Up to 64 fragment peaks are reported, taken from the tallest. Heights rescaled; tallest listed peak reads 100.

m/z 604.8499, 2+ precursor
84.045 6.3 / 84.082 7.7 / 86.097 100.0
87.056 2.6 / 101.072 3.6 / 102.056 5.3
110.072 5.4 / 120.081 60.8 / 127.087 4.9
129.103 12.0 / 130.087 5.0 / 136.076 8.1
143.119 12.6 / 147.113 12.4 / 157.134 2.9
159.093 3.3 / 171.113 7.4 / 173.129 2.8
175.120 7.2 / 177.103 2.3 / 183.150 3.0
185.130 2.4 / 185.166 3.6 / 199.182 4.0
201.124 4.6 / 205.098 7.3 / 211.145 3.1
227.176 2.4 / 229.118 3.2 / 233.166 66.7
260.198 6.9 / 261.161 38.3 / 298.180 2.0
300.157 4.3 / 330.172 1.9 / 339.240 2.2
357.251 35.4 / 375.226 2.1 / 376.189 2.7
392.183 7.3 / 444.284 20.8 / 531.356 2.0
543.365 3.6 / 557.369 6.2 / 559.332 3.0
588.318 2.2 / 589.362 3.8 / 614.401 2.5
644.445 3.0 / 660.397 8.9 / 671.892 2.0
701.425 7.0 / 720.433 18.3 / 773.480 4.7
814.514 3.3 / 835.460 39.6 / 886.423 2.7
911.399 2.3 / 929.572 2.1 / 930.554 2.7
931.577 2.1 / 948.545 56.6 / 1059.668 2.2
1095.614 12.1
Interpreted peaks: y1 +K at 147.113; y2 +L at 260.198; y3 +P at 357.251; y4 +S at 444.284; y5 +L at 557.369; y6 +Y at 720.433; y7 +D at 835.460; y8 +I at 948.545; y9 +F at 1095.614; b2 +LF at 261.161; y1-H2O at 129.103; y1-NH3 at 130.087; y3-H2O at 339.240; a2 at 233.166; int. LS-CO at 173.129; int. PL-CO at 183.150; int. LS at 201.124; int. PL at 211.145; int. ID at 229.118; int. LSP at 298.180; int. FID at 376.189; int. IDY at 392.183; Imm-K-NH3 at 84.082; Imm-L/I at 86.097; Imm-F at 120.081; Imm-Y at 136.076
Ranked matches:
#1 LFIDYLSPLK 99%
Modified residues: none; Theoretical neutral mass: 1207.6853 Da; Precursor mass error: -0.0 ppm; Observed mass: 1207.685 Da

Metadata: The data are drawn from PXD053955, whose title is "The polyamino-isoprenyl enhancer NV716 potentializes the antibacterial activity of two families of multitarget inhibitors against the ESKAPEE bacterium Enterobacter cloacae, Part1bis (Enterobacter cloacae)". In terms of species, the sample is from Enterobacter cloacae. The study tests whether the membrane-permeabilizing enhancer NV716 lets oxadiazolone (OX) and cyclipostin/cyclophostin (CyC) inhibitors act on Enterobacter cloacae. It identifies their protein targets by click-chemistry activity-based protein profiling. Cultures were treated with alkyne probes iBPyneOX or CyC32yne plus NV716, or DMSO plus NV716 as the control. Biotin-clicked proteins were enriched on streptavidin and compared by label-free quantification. Sample details: strain: ATCC 23355; material: cell lysate; extract: streptavidin enrichment of click-labelled proteins. Protease used: trypsin. Instrument = Q Exactive Plus. These are deconvoluted peaks, so an ion of higher charge, the precursor included, can appear at its 1+ m/z.